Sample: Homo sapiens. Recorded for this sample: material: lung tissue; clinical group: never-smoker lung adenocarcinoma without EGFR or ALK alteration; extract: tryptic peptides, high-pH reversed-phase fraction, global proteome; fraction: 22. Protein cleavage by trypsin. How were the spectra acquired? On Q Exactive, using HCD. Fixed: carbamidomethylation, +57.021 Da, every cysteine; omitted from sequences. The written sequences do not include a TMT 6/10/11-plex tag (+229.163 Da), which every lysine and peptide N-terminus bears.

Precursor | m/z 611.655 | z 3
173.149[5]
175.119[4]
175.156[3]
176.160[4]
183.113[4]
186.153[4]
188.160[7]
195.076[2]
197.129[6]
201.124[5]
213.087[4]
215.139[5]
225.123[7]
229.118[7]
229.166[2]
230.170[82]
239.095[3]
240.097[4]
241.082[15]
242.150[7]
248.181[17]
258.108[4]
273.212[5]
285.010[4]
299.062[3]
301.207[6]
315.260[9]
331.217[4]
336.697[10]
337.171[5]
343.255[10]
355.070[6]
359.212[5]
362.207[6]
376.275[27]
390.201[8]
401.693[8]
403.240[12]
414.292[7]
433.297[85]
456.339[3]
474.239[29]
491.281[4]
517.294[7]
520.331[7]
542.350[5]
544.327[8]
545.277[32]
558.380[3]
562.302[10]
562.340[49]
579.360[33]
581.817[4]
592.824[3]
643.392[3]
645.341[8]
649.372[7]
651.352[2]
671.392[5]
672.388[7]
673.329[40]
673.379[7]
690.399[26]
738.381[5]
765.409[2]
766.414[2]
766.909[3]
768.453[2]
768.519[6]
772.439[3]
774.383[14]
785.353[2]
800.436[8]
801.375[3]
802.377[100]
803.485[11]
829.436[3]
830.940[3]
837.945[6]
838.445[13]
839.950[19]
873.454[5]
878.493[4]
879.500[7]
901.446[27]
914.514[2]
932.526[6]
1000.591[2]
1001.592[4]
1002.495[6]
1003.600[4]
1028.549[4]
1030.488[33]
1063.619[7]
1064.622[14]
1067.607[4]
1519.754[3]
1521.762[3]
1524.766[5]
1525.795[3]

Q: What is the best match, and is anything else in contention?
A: EDAQEVELQEGK
Reliability: good

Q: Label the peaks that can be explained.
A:
376.275	y1 +K
433.297	y2 +G
562.340	y3 +E
690.399	y4 +Q
803.485	y5 +L
932.526	y6 +E
359.212	b1 +E
474.239	b2 +D
545.277	b3 +A
673.329	b4 +Q
802.377	b5 +E
901.446	b6 +V
1030.488	b7 +E
544.327	y3-H2O
672.388	y4-H2O
336.697	y4-H2O++
914.514	y6-H2O
785.353	b5-NH3
331.217	a1
645.341	a4
774.383	a5
873.454	a6
1002.495	a7
201.124	internal EV-CO
229.118	internal EV
240.097	internal QE-H2O
242.150	internal LQ
258.108	internal QE
230.170	whole tag

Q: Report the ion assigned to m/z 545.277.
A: m/z 545.277, ion b3, the first 3 residues (EDA), charge 1+.

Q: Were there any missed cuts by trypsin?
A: No site was missed.

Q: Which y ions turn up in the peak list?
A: y1, y2, y3, y4, y5 and y6.